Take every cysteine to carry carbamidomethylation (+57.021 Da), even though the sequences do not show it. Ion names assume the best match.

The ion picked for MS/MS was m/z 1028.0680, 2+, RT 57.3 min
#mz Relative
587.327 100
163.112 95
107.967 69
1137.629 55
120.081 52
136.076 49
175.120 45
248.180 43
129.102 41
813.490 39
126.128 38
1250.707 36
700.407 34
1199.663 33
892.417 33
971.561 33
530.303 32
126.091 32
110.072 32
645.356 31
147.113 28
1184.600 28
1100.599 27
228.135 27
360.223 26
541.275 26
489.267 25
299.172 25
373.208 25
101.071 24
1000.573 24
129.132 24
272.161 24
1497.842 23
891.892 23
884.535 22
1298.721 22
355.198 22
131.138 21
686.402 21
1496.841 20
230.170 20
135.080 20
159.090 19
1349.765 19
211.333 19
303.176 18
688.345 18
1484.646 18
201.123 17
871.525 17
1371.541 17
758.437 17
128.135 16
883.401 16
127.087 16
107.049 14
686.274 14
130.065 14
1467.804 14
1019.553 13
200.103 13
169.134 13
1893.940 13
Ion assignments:
y10 1137.629
imm(F) 120.081
y1-H2O 129.102
y11 1250.707
imm(H) 110.072
y6 645.356
y1 147.113
b10 1184.600
y3 360.223
b5-H2O 541.275
y4 489.267
b4 373.208
y9 1000.573
b3 272.161
y13 13C 1497.842
b4-H2O 355.198
y13 1496.841
imm(W) 159.090
y12 1349.765
b6-H2O 688.345
y8 871.525
y7 758.437
b13 1467.804
precursor-NH3++ 1019.553
Peptide matches:
1. SALTWFVLHELLGVENVK: 99%
Modifications: none
Elemental formula: C97H151N23O26
Calculated monoisotopic mass: 2054.1201 Da
Bonds covered: 14 of 17
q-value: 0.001
Protein match: Sulfurtransferase (cysA, Q8CJU5)
Precursor neutral mass: 2054.121 Da
Order not shown by the fragments: S1-L3, N16-V17

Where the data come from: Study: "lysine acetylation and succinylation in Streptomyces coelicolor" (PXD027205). Sampled organism(s): Streptomyces coelicolor. Peptides were generated by digestion with trypsin. MS2 spectra: HCD, acquired on Q Exactive HF-X.